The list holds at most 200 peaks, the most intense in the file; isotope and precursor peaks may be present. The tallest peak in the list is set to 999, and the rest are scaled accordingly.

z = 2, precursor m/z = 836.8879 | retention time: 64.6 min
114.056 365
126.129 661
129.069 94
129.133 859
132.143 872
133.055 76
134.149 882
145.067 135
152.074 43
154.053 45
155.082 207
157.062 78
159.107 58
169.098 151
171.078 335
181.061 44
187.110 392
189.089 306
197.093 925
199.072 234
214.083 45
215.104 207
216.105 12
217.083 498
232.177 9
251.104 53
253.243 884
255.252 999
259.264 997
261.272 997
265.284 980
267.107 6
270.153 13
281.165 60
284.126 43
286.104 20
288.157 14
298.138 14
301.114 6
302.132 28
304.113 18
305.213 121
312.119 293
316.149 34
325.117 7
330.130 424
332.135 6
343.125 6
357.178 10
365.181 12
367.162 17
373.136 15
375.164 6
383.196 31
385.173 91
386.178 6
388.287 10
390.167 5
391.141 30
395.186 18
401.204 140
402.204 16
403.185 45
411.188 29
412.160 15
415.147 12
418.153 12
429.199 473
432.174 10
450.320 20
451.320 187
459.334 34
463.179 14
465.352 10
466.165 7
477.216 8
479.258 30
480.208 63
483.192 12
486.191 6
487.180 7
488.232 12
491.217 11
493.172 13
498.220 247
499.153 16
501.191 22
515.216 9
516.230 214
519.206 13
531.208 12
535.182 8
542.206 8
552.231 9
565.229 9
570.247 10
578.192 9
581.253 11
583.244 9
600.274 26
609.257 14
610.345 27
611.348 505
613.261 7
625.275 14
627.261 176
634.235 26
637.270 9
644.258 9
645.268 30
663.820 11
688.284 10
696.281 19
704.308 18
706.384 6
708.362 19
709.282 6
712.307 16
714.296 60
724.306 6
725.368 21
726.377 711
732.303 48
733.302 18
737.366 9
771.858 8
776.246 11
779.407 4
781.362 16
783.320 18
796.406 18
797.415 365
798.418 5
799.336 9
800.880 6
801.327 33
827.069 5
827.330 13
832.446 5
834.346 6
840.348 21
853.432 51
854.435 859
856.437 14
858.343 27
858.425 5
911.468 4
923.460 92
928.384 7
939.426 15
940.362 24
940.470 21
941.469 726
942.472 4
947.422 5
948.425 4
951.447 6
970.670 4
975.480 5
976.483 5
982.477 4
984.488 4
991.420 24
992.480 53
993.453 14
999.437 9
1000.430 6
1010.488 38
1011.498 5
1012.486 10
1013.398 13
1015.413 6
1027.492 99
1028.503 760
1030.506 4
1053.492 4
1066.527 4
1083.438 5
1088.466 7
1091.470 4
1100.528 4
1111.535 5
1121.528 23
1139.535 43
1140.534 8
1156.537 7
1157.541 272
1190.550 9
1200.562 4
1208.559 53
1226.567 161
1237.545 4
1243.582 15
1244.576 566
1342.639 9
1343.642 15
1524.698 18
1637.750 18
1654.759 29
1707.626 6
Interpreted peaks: [(451.32, "y1 +K(tmtpro)"), (611.35, "y2 +C(cam)"), (726.38, "y3 +D"), (797.42, "y4 +A"), (854.44, "y5 +G"), (941.47, "y6 +S"), (1028.50, "y7 +S"), (1157.54, "y8 +E"), (1244.58, "y9 +S"), (1343.64, "y10 +V"), (114.06, "b1 +(ac)-A"), (215.10, "b2 +T"), (330.13, "b3 +D"), (429.20, "b4 +V"), (516.23, "b5 +S"), (645.27, "b6 +E"), (732.30, "b7 +S"), (708.36, "y3-H2O"), (779.41, "y4-H2O"), (923.46, "y6-H2O"), (1010.49, "y7-H2O"), (1139.54, "y8-H2O"), (1226.57, "y9-H2O"), (197.09, "b2-H2O"), (312.12, "b3-H2O"), (411.19, "b4-H2O"), (498.22, "b5-H2O"), (627.26, "b6-H2O"), (714.30, "b7-H2O"), (801.33, "b8-H2O"), (858.34, "b9-H2O"), (187.11, "a2"), (302.13, "a3"), (401.20, "a4"), (488.23, "a5"), (704.31, "a7"), (189.09, "internal TD-CO"), (199.07, "internal TD-H2O"), (217.08, "internal TD"), (286.10, "internal SES-H2O"), (298.14, "internal TDV-H2O"), (304.11, "internal SES"), (316.15, "internal TDV"), (403.19, "internal TDVS"), (305.21, "cleaved tag"), (126.13, "reporter ion"), (129.13, "reporter ion"), (132.14, "reporter ion"), (134.15, "reporter ion"), (216.11, "b2 isotope"), (402.20, "a4 isotope"), (733.30, "b7 isotope"), (798.42, "y4 isotope"), (942.47, "y6 isotope"), (1011.50, "y7-H2O isotope"), (1140.53, "y8-H2O isotope")]
Putative peptide: (ac)-ATDVSESSGADC(cam)K(tmtpro)
Conf.: very strong, 99%
Mods: acetylation on the N-terminus, carbamidomethylation on C12 and a TMTpro tag on K13 | Molecular formula: C60[13C]7H110N16[15N]2O29S | Theoretical neutral mass: 1671.7582 Da | Bonds covered: 12 of 12 | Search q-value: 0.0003 | Stretches of unproven order: none

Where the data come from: Species of origin: Cricetulus griseus. The sample: run type: fraction series; strain: CHO-K1 GS; material: cells; extract: tryptic peptides, high pH reversed-phase fraction; fraction: fraction 1. The protein sample was treated with trypsin for digestion. Data acquired on timsTOF Pro.